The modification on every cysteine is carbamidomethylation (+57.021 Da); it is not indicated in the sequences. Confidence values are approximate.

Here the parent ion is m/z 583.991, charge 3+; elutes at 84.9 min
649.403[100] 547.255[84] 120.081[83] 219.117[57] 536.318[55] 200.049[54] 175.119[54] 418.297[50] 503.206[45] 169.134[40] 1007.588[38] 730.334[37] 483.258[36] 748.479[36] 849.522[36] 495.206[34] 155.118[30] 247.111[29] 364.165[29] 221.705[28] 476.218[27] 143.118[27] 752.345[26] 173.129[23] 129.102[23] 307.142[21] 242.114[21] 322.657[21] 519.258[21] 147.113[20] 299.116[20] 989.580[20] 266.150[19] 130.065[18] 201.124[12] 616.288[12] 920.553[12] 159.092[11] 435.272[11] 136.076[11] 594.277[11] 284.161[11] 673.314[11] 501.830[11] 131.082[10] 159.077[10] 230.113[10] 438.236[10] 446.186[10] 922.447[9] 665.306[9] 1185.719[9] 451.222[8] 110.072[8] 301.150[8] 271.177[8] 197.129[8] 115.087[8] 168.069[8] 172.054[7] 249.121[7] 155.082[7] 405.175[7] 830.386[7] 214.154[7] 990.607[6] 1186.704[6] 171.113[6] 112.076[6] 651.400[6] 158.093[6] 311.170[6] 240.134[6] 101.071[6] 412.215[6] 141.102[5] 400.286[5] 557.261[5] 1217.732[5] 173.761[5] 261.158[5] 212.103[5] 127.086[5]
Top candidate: M[+15.9949]VTGAAPVSATVLTFLR
Probability: 99%
Modified residues: oxidation on M1 | Theoretical neutral mass: 1748.9495 Da | Bond coverage: 12 of 16 | Protein: Long-chain-fatty-acid--CoA ligase 1 (ACSL1, P33121) | Measured neutral mass: 1748.951 Da | Residues the ladder does not order: M1-V2, T3-G4, P7-V8, F15-L16
Annotation: y5 at 649.403, b6 at 547.255, immonium F at 120.081, a2 at 219.117, y4 at 536.318, y1 at 175.119, internal-PV-28 at 169.134, y9 at 1007.588, b6-64 at 483.258, y6 at 748.479, y7 at 849.522, b2 at 247.111, b5 at 476.218, internal-VT-28 at 173.129, a6 at 519.258, y9-18 at 989.580, internal-VT at 201.124, y8 at 920.553, y3 at 435.272, b3-64 at 284.161, internal-TG-28 at 131.082, internal-TG at 159.077, internal-TGA at 230.113, internal-TGAA at 301.150, y2-17 at 271.177, internal-PV at 197.129, internal-TF at 249.121, b4 at 405.175, y1-17 at 158.093, internal-AAP at 240.134, internal-FL at 261.158, internal-TGA-18 at 212.103

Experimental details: Sample origin: Homo sapiens. Sample conditions: material: liver tissue; method: LC-MS/MS, Q Exactive HF. Fragmented by HCD.